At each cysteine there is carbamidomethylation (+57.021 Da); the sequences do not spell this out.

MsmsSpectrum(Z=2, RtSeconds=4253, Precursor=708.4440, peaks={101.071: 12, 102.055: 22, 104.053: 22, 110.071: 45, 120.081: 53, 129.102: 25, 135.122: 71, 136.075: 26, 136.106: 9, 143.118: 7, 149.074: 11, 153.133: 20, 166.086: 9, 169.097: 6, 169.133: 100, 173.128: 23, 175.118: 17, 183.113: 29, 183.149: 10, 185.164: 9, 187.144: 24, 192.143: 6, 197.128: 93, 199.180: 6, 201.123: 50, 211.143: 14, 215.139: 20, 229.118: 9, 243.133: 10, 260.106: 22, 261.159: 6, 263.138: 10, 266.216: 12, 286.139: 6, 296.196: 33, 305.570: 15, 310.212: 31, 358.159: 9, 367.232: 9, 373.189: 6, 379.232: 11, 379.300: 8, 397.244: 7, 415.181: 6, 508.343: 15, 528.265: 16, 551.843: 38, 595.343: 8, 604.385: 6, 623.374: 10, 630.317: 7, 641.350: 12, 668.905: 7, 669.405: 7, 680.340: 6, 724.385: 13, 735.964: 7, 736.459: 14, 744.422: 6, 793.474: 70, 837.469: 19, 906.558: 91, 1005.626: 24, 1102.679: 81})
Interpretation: ISLPVIGLDELLK(+6) (99%)
Molecular formula: C60[13C]6H116N14O19
Precursor error: -0.6 ppm
Intensity explained: 49%
Cleavages seen: 11 of 12
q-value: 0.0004
From protein: Sarcoplasmic/endoplasmic reticulum calcium ATPase 1 (Atp2a1, Q8R429)
Taxon: Mus musculus
Measured neutral mass: 1414.873 Da
Stretches of unproven order: I1-S2
Interpreted peaks: immonium E 102.06, y1-H2O 135.12, y1-NH3 136.11, y1 153.13, a2 173.13, b2-H2O 183.11, b2 201.12, y2 266.22, int. GLD 286.14, b3-H2O 296.20, int. LPV 310.21, int. LDE 358.16, int. PVIG 367.23, y3 379.30, y7++ 397.24, int. GLDE 415.18, y4 508.34, y10++ 551.84, int. PVIGLD 595.34, y5 623.37, y6 736.46, y7 793.47, y8 906.56, y9 1005.63, y10 1102.68

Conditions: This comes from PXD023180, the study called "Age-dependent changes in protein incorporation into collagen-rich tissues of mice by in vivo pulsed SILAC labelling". Sample: Mus musculus. Experimental condition: treatment: pulsed SILAC heavy lysine diet. Enzymatic digestion was performed using trypsin. The data were collected using HCD fragmentation.